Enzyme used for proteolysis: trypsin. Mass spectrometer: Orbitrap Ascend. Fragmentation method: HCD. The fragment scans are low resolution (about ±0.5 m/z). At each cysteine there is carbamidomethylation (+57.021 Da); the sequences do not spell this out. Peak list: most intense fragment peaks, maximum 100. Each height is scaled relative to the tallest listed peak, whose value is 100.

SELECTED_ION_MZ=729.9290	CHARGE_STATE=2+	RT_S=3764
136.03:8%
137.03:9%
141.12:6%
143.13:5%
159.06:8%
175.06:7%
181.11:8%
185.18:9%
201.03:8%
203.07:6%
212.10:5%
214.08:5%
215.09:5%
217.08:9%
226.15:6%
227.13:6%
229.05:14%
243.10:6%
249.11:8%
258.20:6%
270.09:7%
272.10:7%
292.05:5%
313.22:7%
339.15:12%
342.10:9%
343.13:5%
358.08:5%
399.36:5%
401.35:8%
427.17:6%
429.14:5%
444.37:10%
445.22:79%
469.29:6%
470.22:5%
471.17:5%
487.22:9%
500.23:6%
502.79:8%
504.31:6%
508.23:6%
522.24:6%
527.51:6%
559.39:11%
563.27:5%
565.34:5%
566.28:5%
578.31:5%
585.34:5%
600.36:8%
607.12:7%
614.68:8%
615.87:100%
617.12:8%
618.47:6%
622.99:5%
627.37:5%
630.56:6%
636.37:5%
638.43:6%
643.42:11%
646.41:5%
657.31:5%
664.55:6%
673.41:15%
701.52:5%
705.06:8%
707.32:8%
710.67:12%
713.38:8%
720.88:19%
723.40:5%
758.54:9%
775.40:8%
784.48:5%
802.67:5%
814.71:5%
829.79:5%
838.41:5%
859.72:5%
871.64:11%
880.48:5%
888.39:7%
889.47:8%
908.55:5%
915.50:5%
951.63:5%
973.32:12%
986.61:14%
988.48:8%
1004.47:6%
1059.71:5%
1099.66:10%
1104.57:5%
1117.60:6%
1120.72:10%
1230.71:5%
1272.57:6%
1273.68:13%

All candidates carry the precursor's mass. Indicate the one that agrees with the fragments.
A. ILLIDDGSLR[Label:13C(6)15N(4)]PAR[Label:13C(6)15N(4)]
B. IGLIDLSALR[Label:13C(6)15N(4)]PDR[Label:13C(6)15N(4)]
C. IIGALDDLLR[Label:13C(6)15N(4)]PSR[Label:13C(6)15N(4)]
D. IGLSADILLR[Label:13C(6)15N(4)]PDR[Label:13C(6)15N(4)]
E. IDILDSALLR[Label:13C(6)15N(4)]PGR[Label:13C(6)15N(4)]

Select E (IDILDSALLR[Label:13C(6)15N(4)]PGR[Label:13C(6)15N(4)]).

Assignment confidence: 0.99
Peak assignments: y1 (185.18) | y3 (339.15) | y5 (618.47) | y8 (889.47) | y8^2 (445.22) | y9 (1004.47) | y10 (1117.60) | y10^2 (559.39) | y11 (1230.71) | y11^2 (615.87) | y12^2 (673.41) | b2 (229.05) | b3 (342.10) | b6 (657.31) | b10 (1120.72) | y4-H2O (487.22) | y5-H2O (600.36) | y6-H2O (713.38) | y7-H2O (784.48) | y9-H2O (986.61) | y10-H2O (1099.66) | a2 (201.03) | a4 (427.17) | p-H2O^2 (720.88)